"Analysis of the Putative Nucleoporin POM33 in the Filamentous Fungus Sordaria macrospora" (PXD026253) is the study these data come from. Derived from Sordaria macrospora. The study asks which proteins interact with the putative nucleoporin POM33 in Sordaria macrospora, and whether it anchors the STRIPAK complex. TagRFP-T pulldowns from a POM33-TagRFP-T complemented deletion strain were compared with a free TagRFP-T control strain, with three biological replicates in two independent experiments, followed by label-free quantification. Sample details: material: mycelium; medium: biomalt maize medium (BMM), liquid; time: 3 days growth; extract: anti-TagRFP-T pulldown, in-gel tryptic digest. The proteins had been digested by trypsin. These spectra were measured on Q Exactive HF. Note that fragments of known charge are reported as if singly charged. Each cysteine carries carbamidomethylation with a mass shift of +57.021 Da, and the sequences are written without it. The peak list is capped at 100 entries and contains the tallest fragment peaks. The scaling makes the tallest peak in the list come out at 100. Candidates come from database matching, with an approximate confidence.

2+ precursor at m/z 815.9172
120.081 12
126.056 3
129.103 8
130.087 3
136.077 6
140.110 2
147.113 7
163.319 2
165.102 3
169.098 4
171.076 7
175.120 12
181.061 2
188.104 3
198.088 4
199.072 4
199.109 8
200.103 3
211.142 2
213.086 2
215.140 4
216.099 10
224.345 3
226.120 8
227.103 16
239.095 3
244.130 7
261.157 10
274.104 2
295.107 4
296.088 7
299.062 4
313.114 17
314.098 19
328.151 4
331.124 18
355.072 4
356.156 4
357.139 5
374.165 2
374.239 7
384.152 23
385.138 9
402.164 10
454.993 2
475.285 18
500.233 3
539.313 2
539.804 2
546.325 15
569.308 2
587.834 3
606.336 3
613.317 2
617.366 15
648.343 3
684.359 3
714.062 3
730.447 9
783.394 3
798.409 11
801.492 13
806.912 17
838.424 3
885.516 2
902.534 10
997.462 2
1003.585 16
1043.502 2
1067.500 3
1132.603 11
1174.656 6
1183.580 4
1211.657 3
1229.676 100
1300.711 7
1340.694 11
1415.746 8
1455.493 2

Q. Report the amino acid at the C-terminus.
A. K = lysine.

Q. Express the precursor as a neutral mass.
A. 1629.820 Da, which is the difference m/z − 1.00728 multiplied by 2.

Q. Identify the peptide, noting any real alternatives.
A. {"QSDAPETTALAATLNK": "99%"}

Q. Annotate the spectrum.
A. 129.103 (y1-H2O+) | 130.087 (y1-NH3+) | 147.113 (y1+) | 169.098 (AP internal) | 188.104 (a2+) | 198.088 (b2-H2O+) | 199.072 (b2-NH3+) | 199.109 (PE-CO internal) | 215.140 (TL internal) | 216.099 (b2+) | 227.103 (PE internal) | 244.130 (y2-NH3+) | 261.157 (y2+) | 274.104 (SDA internal) | 313.114 (b3-H2O+) | 314.098 (b3-NH3+) | 328.151 (PET internal) | 331.124 (b3+) | 374.239 (y3+) | 384.152 (b4-H2O+) | 385.138 (b4-NH3+) | 402.164 (b4+) | 475.285 (y4+) | 500.233 (PETTA internal) | 546.325 (y5+) | 606.336 (y12-H2O++) | 613.317 (PETTAL internal) | 617.366 (y6+) | 730.447 (y7+) | 801.492 (y8+) | 806.912 (precursor-H2O++) | 885.516 (y9-NH3+) | 902.534 (y9+) | 997.462 (b10-NH3+) | 1003.585 (y10+) | 1067.500 (b11-H2O+) | 1132.603 (y11+) | 1211.657 (y12-H2O+) | 1229.676 (y12+) | 1300.711 (y13+) | 1415.746 (y14+)

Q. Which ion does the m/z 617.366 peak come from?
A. m/z 617.366 is labelled y6+, which refers to the last 6 residues (AATLNK), charge 1+.

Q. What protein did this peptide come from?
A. Peptidase M14 domain-containing protein (SMACR_02021, A0A8S8ZUH1), residues 283 to 298.